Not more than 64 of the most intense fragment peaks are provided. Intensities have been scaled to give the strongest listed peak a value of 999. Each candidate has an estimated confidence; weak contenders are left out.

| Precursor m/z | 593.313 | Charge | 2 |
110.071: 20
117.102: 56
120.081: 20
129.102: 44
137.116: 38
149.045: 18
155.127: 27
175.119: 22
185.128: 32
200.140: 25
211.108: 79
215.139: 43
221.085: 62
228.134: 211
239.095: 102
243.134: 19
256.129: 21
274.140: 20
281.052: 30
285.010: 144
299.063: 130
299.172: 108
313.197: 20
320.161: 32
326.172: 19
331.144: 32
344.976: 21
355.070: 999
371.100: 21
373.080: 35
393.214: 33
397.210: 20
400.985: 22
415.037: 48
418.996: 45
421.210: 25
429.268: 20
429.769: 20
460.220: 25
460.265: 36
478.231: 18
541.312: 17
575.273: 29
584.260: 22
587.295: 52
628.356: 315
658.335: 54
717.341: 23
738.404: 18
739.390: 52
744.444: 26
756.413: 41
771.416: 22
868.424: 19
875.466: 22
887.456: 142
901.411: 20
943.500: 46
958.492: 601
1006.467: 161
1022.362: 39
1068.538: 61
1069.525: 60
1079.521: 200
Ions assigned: y1 155.127; y3 313.197; y4 460.265; y6 628.356; y7 756.413; y8 887.456; y9 958.492; b2 228.134; b3 299.172; y1-H2O 137.116; y7-H2O 738.404; y7-NH3 739.390; y10-H2O 1068.538; y10-NH3 1069.525; b2-NH3 211.108; a2 200.140; internal QAM 331.144; imm F 120.081
Best hit: VQAMQPAFASK(+8)
Confidence: 99%
Modifications: a heavy SILAC label on K11
Molecular formula: C46[13C]6H84N12[15N]2O15S
Calculated mass: 1184.6103 Da
Share of listed intensity explained: 39%
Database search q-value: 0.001
Organism: Homo sapiens
Measured neutral mass: 1184.611 Da
Order not shown by the fragments: V1-Q2, P6-A7, A9-S10

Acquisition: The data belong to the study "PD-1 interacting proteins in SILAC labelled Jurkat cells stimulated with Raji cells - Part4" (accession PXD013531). Organism(s): Homo sapiens. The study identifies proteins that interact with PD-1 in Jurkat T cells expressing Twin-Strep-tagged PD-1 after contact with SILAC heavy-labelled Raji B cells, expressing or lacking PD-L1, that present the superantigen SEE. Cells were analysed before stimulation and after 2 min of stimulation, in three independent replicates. Sample conditions: strain: Jurkat T cells with heavy-labelled Raji B cells; material: PD-1-OST affinity-purified complexes from cell lysate; extract: Strep-Tactin affinity purification. Cleaved with trypsin. The data come from Orbitrap Fusion Lumos. Fragment m/z values are singly charged equivalents where a charge could be assigned, and as recorded otherwise.